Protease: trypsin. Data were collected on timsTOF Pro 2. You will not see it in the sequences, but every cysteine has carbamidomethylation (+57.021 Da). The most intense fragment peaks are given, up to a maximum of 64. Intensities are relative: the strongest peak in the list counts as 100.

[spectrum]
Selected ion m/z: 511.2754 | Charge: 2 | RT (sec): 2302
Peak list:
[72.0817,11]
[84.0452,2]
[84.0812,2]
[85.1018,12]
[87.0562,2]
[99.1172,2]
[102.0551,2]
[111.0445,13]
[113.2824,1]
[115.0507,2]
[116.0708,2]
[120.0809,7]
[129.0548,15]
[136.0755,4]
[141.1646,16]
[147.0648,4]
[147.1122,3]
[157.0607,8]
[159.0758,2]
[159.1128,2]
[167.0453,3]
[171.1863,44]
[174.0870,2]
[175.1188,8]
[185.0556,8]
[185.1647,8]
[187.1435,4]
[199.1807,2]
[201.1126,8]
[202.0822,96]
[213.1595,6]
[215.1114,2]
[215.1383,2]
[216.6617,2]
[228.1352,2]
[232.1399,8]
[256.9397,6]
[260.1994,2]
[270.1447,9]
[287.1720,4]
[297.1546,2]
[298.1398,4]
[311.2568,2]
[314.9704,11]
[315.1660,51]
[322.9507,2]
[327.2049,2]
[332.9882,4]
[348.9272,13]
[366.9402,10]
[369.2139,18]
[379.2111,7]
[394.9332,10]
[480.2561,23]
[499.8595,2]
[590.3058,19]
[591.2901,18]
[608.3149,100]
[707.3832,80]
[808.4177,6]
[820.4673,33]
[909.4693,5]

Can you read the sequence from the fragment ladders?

In neutral form, the 2+ precursor at m/z 511.2754 has a mass of 1020.536 Da.

y ladder (C-terminus first), start = water + proton (19.018):
y1 175.1188: +156.1010 = R
y2 232.1399: +57.0211 = G
y3 379.2111: +147.0712 = F
y4 480.2561: +101.0450 = T
y5 608.3149: +128.0588 = Q
y6 707.3832: +99.0683 = V
y7 820.4673: +113.0841 = L/I
Intact peptide (MH+) less the final y ion: 201.08 = a gap that may be N + S (this step gives no order)

b ladder from the N-terminus, baseline proton = 1.007:
b2 202.0822: +201.0749 = a gap that may be N + S (this step gives no order)
b3 315.1660: +113.0838 = L/I

That gives <gap 201.0749>LVQTFGR; these steps do not settle the rest. L = Leu or Ile.

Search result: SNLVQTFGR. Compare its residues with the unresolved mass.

- SN: calculated 201.075, observed 201.0749
Whole peptide: calculated 1020.535 Da, measured 1020.536.

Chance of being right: 0.99
Assignments: {"72.0817": "Imm-V", "84.0452": "Imm-Q-NH3", "87.0562": "Imm-N", "120.0809": "Imm-F", "174.0870": "a2", "175.1188": "y1", "185.0556": "b2-NH3", "185.1647": "int. LV-CO", "202.0822": "b2", "213.1595": "int. LV", "215.1114": "y2-NH3", "228.1352": "int. NL", "232.1399": "y2", "287.1720": "a3", "297.1546": "b3-H2O", "298.1398": "b3-NH3", "315.1660": "b3", "327.2049": "int. NLV", "379.2111": "y3", "480.2561": "y4", "590.3058": "y5-H2O", "591.2901": "y5-NH3", "608.3149": "y5", "707.3832": "y6", "820.4673": "y7"}